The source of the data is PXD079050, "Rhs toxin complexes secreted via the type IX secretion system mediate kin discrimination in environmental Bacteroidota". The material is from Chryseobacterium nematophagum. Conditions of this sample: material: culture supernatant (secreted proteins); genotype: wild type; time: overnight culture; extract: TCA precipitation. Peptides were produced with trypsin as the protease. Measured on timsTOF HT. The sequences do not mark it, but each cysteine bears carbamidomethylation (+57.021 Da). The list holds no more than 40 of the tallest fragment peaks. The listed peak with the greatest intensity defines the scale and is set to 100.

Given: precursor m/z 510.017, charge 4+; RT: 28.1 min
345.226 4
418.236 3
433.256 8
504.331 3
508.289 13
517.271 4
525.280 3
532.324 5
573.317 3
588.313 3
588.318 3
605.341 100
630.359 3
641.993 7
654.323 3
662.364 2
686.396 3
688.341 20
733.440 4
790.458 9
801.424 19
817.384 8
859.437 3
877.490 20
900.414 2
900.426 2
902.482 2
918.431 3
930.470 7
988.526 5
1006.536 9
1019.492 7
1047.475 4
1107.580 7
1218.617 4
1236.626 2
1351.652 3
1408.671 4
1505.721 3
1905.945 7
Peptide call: IYRVPGDQ(+0.98)TESGKPYIGR
Probability correct: 0.99
Chemical formula: C90H141N25O29 | Theoretical neutral mass: 2036.0327 Da | Backbone bonds with an ion: 14 of 17 | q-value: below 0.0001 | Protein: RHS repeat-associated core domain-containing protein (D1632_15395, A0A3M7L9P9) | Position in protein: 1001-1018 | Protein's organism: Chryseobacterium nematophagum | Residues whose order the peaks leave open: Y2-R3, I16-R18
Ion assignments:
345.226  y3
508.289  y4
605.341  y5
733.440  y6
790.458  y7
877.490  y8
1006.536  y9
1107.580  y10
1236.626  y11
1351.652  y12
1408.671  y13
1505.721  y14
641.993  y17³⁺
433.256  b3
532.324  b4
686.396  b6
801.424  b7
930.470  b8
588.313  y5-NH3
988.526  y9-H2O
1218.617  y11-H2O
1905.945  y17-H2O
504.331  a4